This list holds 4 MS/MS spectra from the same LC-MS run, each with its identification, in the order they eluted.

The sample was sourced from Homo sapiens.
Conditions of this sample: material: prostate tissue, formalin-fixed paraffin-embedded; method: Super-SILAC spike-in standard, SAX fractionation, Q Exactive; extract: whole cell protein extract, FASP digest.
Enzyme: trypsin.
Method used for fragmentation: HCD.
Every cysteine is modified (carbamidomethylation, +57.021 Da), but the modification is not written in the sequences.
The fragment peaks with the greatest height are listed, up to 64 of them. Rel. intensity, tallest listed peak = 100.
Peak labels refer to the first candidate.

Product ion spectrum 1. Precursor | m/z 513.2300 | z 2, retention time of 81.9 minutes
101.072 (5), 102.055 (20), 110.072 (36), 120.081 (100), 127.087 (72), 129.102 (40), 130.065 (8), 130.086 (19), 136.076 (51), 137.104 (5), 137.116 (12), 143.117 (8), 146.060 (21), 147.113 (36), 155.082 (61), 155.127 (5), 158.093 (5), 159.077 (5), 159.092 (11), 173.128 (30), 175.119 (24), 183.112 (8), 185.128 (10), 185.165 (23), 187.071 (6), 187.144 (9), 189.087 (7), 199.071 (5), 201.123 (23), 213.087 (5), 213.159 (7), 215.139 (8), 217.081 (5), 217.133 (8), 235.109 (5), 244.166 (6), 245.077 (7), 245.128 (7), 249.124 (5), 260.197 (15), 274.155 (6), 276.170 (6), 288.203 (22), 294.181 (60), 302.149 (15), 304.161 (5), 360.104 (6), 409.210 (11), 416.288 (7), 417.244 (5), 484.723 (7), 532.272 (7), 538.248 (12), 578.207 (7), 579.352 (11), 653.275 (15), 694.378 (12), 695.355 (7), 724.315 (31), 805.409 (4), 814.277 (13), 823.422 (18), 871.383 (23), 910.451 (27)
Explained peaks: imm E at 102.06, imm F at 120.08, a2 at 127.09, y1-H2O at 129.10, y1-NH3 at 130.09, y1 at 147.11, b2 at 155.08, internal AD-CO at 159.08, internal AD at 187.07, internal DE-CO at 217.08, internal PF-CO at 217.13, internal DE at 245.08, internal PF at 245.13, a3 at 274.16, y2-H2O at 276.17, y2 at 294.18, b3 at 302.15, internal DEN[+0.9840] at 360.10, y3 at 409.21, y8^2+ at 484.72, y4 at 538.25, y5 at 653.28, y6 at 724.32, y7 at 871.38
Best hit: GPFADEN[+0.9840]FK
Reliability: 0.99
Other contenders: -
Calculated mass: 1024.4502 Da
Precursor error: -4.6 ppm

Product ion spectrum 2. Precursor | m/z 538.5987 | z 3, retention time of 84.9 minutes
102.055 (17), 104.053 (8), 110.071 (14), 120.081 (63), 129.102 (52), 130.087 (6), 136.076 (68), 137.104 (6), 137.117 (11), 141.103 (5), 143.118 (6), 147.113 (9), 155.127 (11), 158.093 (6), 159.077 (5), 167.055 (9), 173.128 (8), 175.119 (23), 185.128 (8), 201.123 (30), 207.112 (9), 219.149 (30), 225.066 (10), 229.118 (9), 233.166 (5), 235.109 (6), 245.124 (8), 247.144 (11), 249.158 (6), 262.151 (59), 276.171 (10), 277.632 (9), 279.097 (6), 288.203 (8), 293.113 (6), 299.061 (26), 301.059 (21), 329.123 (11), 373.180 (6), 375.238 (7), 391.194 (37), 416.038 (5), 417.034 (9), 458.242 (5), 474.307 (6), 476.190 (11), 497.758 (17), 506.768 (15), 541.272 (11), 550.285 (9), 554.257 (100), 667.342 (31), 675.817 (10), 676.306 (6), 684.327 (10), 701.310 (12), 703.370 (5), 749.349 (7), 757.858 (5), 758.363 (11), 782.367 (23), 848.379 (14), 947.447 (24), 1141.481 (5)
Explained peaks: imm E at 102.06, imm F at 120.08, imm Y at 136.08, y1-NH3 at 158.09, y1 at 175.12, internal DI-CO at 201.12, a2 at 219.15, internal DI at 229.12, y2-NH3 at 245.12, b2 at 247.14, y2 at 262.15, internal FK at 276.17, y4^2+ at 277.63, internal YE at 293.11, y3-H2O at 373.18, b3 at 375.24, y3 at 391.19, b4 at 474.31, y4 at 554.26, y5 at 667.34, y11-NH3^2+ at 675.82, y11^2+ at 684.33, y12-NH3^2+ at 749.35, y12^2+ at 757.86, y6 at 782.37, b8 at 947.45
Best hit: VFKVDNEDIYESR
Reliability: 0.99
Other contenders: -
Calculated mass: 1612.7733 Da
Precursor error: +0.6 ppm

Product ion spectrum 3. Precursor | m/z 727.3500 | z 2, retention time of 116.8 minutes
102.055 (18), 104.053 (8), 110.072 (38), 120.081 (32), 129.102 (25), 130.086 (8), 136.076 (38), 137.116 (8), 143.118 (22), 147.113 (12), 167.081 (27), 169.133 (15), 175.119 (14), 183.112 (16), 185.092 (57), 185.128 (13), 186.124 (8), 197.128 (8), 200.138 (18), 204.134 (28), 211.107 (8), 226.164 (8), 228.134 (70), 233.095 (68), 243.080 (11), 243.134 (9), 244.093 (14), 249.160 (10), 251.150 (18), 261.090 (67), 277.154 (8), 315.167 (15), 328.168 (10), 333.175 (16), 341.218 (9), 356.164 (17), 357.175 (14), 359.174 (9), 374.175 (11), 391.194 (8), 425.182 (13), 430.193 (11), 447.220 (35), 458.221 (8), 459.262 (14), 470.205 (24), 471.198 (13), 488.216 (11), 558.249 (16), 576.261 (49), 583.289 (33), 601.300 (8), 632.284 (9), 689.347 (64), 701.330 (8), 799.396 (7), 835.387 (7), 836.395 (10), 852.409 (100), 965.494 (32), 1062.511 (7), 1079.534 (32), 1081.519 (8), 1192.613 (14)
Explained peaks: a1 at 102.06, imm M at 104.05, y1-H2O at 129.10, y1-NH3 at 130.09, imm Y at 136.08, y1 at 147.11, y2-H2O at 186.12, internal LN-CO at 200.14, y2 at 204.13, internal LN at 228.13, a2 at 233.10, b2-H2O at 243.08, internal IE at 243.13, internal EN at 244.09, internal LY-CO at 249.16, b2 at 261.09, internal LY at 277.15, y3-H2O at 315.17, y3 at 333.18, internal LNL at 341.22, b3-H2O at 356.16, internal IEN at 357.18, internal MLN at 359.17, b3 at 374.18, internal NLY at 391.19, y4-NH3 at 430.19, y4 at 447.22, b4-H2O at 470.21, b4 at 488.22, y5-H2O at 558.25, y5 at 576.26, b5-H2O at 583.29, b5 at 601.30, y6 at 689.35, y7-NH3 at 835.39, y7-NH3 13C at 836.40, y7 at 852.41, y8 at 965.49, y9-NH3 at 1062.51, y9 at 1079.53, y10 at 1192.61
Best hit: EMLNLYIENEGK as its M+1 isotope
Reliability: 0.90
Other contenders: -
Calculated mass: 1451.6966 Da

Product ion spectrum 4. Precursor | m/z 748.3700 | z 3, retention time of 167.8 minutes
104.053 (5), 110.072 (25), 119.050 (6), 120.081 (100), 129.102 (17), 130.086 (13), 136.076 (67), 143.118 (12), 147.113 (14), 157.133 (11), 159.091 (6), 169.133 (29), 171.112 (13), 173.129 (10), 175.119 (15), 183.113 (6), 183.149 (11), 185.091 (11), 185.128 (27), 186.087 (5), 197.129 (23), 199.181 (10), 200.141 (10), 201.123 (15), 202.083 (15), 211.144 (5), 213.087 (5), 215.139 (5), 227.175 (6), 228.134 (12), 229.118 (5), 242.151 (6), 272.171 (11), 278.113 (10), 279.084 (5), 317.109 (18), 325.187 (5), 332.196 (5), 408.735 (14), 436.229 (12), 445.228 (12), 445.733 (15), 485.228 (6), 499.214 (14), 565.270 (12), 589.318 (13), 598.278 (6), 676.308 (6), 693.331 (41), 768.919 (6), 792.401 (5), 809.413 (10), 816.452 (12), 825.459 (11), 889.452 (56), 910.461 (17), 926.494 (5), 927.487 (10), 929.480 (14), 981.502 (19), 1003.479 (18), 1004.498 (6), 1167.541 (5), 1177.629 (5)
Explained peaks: imm F at 120.08, imm Y at 136.08, a2 at 157.13, internal PV-CO at 169.13, y1 at 175.12, internal PS at 185.09, b2 at 185.13, internal AN at 186.09, internal PV at 197.13, internal VQ-CO at 200.14, internal EV-CO at 201.12, internal VQ at 228.13, internal EV at 229.12, internal YN at 278.11, internal PVQ at 325.19, b3 at 332.20, y3 at 436.23, y7^2+ at 445.23, y7^2+ 13C at 445.73, internal PSANE at 499.21, y4 at 565.27, internal PSANEV at 598.28, y5-NH3 at 676.31, y5 at 693.33, y6 at 792.40, y7 at 889.45, b9 at 929.48, y8 at 1003.48
Best hit: IAFPSANEVFYNPVQEFNR as its M+1 isotope
Reliability: 0.85
Other contenders: other (0.15)
Calculated mass: 2241.0855 Da